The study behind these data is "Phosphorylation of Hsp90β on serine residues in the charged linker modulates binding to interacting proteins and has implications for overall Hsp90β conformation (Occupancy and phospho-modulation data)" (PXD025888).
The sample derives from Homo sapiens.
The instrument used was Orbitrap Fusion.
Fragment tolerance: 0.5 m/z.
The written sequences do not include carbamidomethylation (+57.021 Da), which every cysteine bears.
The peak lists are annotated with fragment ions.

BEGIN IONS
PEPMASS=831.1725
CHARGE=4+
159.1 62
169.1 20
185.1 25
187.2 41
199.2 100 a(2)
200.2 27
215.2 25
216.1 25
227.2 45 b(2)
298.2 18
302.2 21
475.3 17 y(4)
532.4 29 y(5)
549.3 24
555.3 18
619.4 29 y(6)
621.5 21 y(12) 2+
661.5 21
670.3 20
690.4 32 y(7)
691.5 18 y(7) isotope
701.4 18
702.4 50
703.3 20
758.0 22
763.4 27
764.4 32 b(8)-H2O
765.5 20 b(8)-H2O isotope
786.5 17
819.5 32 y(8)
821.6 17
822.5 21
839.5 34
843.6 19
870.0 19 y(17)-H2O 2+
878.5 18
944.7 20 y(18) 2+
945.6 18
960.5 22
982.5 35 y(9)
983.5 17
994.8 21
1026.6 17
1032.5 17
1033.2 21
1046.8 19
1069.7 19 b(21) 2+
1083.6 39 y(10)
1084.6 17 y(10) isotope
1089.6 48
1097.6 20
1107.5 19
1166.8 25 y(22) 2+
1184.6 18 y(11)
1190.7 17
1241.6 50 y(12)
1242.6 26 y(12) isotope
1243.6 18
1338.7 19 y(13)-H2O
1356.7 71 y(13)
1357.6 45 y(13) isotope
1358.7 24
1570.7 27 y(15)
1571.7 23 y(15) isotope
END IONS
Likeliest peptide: LLSQSGPVHAPVFTMSVDVDGTTYEASGPSK(+8.01)K(+8.01)
Estimated probability: 99%
Modified residues: a heavy SILAC label on K31 and a heavy SILAC label on K32 | Formula: C133[13C]12H229N33[15N]4O49S | Monoisotopic mass: 3320.6570 Da